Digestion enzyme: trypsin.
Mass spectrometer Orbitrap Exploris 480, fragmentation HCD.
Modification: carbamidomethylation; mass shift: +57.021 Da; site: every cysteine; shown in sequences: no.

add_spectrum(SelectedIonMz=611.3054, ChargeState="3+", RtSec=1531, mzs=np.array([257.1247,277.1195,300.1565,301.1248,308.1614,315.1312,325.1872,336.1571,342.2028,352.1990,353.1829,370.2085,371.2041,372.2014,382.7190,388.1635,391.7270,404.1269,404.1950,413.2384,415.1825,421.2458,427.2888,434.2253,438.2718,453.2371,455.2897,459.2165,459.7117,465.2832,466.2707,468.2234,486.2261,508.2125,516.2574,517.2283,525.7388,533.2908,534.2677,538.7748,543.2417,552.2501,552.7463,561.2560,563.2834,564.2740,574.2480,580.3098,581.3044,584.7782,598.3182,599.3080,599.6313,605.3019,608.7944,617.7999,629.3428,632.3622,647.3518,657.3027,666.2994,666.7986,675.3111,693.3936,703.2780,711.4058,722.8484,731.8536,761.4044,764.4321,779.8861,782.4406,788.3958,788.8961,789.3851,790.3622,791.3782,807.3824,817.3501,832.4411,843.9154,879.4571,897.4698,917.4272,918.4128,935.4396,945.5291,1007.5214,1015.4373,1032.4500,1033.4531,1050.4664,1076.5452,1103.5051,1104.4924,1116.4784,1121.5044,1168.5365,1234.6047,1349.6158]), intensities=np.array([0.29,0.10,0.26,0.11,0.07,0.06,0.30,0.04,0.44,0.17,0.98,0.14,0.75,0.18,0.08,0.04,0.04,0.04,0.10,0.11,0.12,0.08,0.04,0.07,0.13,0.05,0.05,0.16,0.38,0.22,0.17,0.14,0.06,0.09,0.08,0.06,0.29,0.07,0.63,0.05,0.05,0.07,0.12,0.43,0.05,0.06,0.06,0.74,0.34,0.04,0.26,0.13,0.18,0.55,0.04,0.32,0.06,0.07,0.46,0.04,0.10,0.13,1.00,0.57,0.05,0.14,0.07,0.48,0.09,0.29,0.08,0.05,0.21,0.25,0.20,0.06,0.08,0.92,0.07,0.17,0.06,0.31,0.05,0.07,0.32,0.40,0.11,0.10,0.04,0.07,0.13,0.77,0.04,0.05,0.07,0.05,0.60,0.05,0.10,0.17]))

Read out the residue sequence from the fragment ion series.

The 3+ precursor ion, m/z 611.3054, has neutral mass 1830.894 Da.

Series: y; read from: C-terminus; start: water plus a proton (19.018):
y(n) 371.2041: +352.1863 = unidentified residues
y(n) 534.2677: +163.0636 = Y
y(n) 647.3518: +113.0841 = L/I
y(n) 807.3824: +160.0306 = C(+57.02)
y(n) 935.4396: +128.0572 = Q
y(n) 1050.4664: +115.0268 = D
y(n) 1121.5044: +71.0380 = A
y(n) 1349.6158: +228.1114 = a gap consistent with D + L/I, or E + V, or M + P
Taking the last y ion from MH+ leaves 482.29 = unidentified residues

b ladder, starting at 1.007 for a proton, read from the N-terminus:
b2 257.1247: +256.1174 = maybe Q + Q
b3 370.2085: +113.0838 = L/I
b5 598.3182: +228.1097 = a gap consistent with D + L/I, or E + V, or M + P
b6 711.4058: +113.0876 = L/I
b7 782.4406: +71.0348 = A
b8 897.4698: +115.0292 = D

The complement of y 1349.6158 lies 113.08 from b 370.2085: L/I
The complement of y 1349.6158 lies 115.03 from b 598.3182: D

Result: <gap 256.1174>LLDLADQCLY<gap 352.1863>, incomplete where a mass is shown. L = Leu or Ile.

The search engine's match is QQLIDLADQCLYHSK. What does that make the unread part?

256.1174: QQ, 256.117 by calculation
352.1863: HSK, 352.186 by calculation
Calculated mass 1830.893 Da; observed 1830.894 Da.

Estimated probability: 99%
Peak assignments:
257.1247	b2+
300.1565	internal DLA
315.1312	internal ADQ
342.2028	internal LID
352.1990	b3-H2O+
353.1829	b3-NH3+
370.2085	b3+
371.2041	y3+
388.1635	internal YHS
404.1269	internal DQC
404.1950	y6++
413.2384	internal IDLA
415.1825	internal DLAD
455.2897	internal LIDL
459.2165	y7-H2O++
459.7117	y7-NH3++
465.2832	b4-H2O+
466.2707	b4-NH3+
468.2234	y7++
516.2574	y4-H2O+
517.2283	y8-NH3++
525.7388	y8++
534.2677	y4+
552.2501	y9-H2O++
552.7463	y9-NH3++
561.2560	y9++
574.2480	internal CLYH
580.3098	b5-H2O+
598.3182	b5+
605.3019	precursor-H2O+++
608.7944	y10-H2O++
617.7999	y10++
629.3428	y5-H2O+
647.3518	y5+
666.7986	y11-NH3++
675.3111	y11++
693.3936	b6-H2O+
711.4058	b6+
722.8484	y12-H2O++
731.8536	y12++
764.4321	b7-H2O+
779.8861	y13-NH3++
782.4406	b7+
788.3958	y13++
788.8961	y13++ iso1
790.3622	y6-NH3+
791.3782	b13-NH3++
807.3824	y6+
843.9154	y14-NH3++
879.4571	b8-H2O+
897.4698	b8+
917.4272	y7-H2O+
918.4128	y7-NH3+
935.4396	y7+
1007.5214	b9-H2O+
1032.4500	y8-H2O+
1050.4664	y8+
1121.5044	y9+
1168.5365	b10-NH3+
1349.6158	y11+